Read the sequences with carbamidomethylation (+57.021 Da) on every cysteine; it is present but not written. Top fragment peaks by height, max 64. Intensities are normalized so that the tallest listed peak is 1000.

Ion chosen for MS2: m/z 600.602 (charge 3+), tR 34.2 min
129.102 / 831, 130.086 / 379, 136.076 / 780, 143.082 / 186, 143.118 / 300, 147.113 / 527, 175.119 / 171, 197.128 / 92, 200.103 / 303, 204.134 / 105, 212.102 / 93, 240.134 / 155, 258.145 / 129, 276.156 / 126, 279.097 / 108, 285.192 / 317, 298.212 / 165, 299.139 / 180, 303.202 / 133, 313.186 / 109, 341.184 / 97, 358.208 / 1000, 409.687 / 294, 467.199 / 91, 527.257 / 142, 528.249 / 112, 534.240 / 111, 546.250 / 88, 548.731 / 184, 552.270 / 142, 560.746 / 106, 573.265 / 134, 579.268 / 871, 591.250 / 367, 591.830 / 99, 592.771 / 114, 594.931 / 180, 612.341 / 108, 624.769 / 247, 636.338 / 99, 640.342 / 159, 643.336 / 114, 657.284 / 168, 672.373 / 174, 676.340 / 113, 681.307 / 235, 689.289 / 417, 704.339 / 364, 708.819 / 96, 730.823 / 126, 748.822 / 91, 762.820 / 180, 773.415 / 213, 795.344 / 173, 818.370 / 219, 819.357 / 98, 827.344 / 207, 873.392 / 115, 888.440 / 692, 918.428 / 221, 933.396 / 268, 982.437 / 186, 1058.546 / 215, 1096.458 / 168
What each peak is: {"147.113": "y1 +K", "276.156": "y2 +E", "552.270": "y4 +EF", "681.307": "y5 +E", "818.370": "y6 +H", "409.687": "y6(2+)", "933.396": "y7 +D", "467.199": "y7(2+)", "1096.458": "y8 +Y", "548.731": "y8(2+)", "748.822": "y12(2+)", "534.240": "b4", "591.250": "b5 +G", "704.339": "b6 +I", "982.437": "b8 +YD", "624.769": "b10(2+) +HE", "689.289": "b11(2+) +E", "762.820": "b12(2+) +F", "827.344": "b13(2+) +E", "129.102": "y1-H2O", "130.086": "y1-NH3", "258.145": "y2-H2O", "527.257": "b5-CH4SO", "640.342": "b6-CH4SO", "918.428": "b8-CH4SO", "676.340": "a6", "579.268": "precursor-CH4SO(3+)", "594.931": "precursor-NH3(3+)", "136.076": "Y immonium"}
Leading candidate: RM(+15.99)TEGIYDHEEFEK [0.99]
PTMs: oxidation on M2; Calculated mass: 1798.7832 Da; Matched intensity: 56%; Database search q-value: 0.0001; Order not shown by the fragments: R1-M2, T3-E4

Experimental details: Protein digestion was performed with trypsin.